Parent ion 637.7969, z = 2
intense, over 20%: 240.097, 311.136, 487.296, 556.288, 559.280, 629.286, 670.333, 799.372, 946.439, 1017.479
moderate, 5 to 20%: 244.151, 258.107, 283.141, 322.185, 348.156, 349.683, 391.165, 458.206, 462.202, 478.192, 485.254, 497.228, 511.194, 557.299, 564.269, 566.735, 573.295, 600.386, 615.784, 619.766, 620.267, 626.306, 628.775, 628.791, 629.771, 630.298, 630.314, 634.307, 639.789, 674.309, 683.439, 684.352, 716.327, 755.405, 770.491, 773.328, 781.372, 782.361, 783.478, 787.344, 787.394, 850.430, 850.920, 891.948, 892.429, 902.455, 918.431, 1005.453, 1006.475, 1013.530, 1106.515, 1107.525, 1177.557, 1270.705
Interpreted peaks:
y2 322.185
y3 485.254
y4 556.288
y5 670.333
y6 799.372
y7 946.439
y8 1017.479
b2 258.107
y6-H2O 781.372
y6-NH3 782.361
y9-H2O²⁺ 564.269
b2-H2O 240.097
b3-H2O 311.136
b4-H2O 458.206
p-H2O²⁺ 628.791
p-NH3²⁺ 629.286
internal AFE 348.156
internal AFEN 462.202
internal ENAY 478.192
Top hit: EQAFENAYFR [almost certain, 99%]
Mods: none
Precursor mass error: +5.1 ppm
Explained intensity: 56%
Bond coverage: 7 of 9

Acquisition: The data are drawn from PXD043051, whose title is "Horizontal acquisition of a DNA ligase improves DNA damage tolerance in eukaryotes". This sample is of Adineta vaga origin. Experimental condition: material: whole animal soluble protein extract. Proteins were digested with trypsin. The instrument was timsTOF Pro.